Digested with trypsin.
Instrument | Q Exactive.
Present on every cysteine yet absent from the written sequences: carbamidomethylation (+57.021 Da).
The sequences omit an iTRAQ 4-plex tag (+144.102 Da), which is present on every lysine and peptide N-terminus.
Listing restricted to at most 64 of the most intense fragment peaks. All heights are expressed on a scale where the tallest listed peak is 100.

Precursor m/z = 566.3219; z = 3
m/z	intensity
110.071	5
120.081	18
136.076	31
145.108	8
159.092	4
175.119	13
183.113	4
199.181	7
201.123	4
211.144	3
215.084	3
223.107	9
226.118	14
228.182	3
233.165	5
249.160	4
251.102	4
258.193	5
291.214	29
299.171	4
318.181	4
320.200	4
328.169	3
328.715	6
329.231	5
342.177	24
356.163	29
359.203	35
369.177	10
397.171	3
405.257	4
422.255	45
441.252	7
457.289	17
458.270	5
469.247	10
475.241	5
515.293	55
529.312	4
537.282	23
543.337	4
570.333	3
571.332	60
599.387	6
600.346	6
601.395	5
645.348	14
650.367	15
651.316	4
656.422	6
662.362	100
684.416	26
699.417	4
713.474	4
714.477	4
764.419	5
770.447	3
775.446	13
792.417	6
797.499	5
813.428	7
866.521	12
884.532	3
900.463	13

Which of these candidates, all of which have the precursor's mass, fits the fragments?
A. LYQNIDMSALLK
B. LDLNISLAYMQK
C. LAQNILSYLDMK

C. Matching the b and y ions to the spectrum gives 2 for A, 3 for B and 13 for C.

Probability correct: 99%
Peak labels: imm. Y 136.076 | cleaved tag 145.108 | b1 258.193 | y1 291.214 | b2 329.231 | y2 422.255 | b3 457.289 | y3 537.282 | a4 543.337 | b4 571.332 | y4 650.367 | a5 656.422 | b5 684.416 | b6 797.499 | y5 813.428 | b7-H2O 866.521 | b7 884.532 | y6 900.463